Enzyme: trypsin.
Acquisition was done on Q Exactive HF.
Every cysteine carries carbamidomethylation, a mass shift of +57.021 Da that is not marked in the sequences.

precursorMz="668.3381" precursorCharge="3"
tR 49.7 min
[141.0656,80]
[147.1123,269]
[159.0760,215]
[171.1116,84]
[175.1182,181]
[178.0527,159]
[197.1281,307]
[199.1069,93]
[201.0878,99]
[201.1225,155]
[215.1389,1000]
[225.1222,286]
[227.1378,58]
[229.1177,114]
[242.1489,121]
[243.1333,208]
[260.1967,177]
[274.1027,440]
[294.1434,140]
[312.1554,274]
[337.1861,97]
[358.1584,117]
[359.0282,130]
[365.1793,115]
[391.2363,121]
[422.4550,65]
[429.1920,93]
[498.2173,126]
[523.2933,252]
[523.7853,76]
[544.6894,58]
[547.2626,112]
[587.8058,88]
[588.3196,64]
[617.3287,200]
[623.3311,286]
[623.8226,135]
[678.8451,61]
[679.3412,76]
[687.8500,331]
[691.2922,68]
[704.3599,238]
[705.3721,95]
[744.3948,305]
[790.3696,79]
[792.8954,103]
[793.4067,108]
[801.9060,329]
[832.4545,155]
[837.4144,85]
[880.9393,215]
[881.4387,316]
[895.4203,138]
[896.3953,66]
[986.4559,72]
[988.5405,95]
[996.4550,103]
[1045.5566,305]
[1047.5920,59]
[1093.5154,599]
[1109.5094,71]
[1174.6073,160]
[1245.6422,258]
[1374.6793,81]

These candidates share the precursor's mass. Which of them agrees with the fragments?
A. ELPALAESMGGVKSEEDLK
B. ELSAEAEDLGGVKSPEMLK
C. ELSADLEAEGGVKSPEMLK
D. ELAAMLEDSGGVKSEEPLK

Candidate C, ELSADLEAEGGVKSPEMLK. Tally of matched b and y ions: 4 for A, 13 for B, 20 for C and 9 for D.

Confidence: secure
What each peak is: {"141.07": "SA-H2O internal", "147.11": "y1", "159.08": "SA internal", "201.09": "EA internal", "201.12": "LS internal", "215.14": "a2", "225.12": "b2-H2O", "229.12": "DL internal", "243.13": "b2", "260.20": "y2", "274.10": "SAD internal", "312.16": "b3-H2O", "358.16": "DLE internal", "391.24": "y3", "498.22": "b5-H2O", "523.29": "y10++", "587.81": "y11++", "617.33": "y5", "623.33": "y12++", "678.85": "y13-H2O++", "679.34": "y13-NH3++", "687.85": "y13++", "704.36": "y6", "744.39": "y14++", "792.90": "y15-H2O++", "793.41": "y15-NH3++", "801.91": "y15++", "832.45": "y7", "837.41": "y16++", "880.94": "y17++", "881.44": "y17++ isotope", "988.54": "y9", "1045.56": "y10", "1174.61": "y11", "1245.64": "y12", "1374.68": "y13"}